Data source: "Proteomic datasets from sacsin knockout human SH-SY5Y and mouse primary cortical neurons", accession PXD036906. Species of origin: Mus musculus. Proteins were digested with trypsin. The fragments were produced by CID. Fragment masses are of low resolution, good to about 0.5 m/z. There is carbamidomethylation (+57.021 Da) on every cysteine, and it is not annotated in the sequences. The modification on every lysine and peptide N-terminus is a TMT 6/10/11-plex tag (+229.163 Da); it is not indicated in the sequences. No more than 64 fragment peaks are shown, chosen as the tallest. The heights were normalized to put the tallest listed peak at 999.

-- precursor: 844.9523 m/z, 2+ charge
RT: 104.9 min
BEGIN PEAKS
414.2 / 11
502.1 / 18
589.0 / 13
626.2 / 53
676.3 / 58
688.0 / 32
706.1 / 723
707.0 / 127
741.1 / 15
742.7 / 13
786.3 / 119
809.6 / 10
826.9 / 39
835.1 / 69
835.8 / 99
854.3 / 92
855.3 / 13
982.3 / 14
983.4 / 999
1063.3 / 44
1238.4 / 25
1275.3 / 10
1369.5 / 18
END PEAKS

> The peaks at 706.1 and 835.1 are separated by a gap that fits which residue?
The step is 129.0; glutamate (E) has residue mass 129.0 and matches it.

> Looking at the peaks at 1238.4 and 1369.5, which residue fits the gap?
A residue mass of 131.0, that of methionine (M), matches the observed gap of 131.1.

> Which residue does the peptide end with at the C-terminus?
Residue: valine (V).

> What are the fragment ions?
706.1 → y7
835.1 → y8 +E
1063.3 → y10 +DL
626.2 → b4
854.3 → b6 +DL
983.4 → b7 +E
1238.4 → b10 +PGT
1369.5 → b11 +M
688.0 → y7-H2O
835.8 → prec-H2O 2+
707.0 → y7 isotope
855.3 → b6 isotope

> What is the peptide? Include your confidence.
* AILVDLEPGTMDSV [0.99]

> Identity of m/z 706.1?
The signal at m/z 706.1 is annotated y7: the last 7 residues (PGTMDSV), charge 1+.

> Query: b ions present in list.
b4, b6, b7, b10 and b11.

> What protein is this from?
Tubulin beta-3 chain (Tubb3, Q9ERD7), residues 63 to 76; number of other genes with the same peptide: 3.

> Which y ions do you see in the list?
y7, y8 and y10.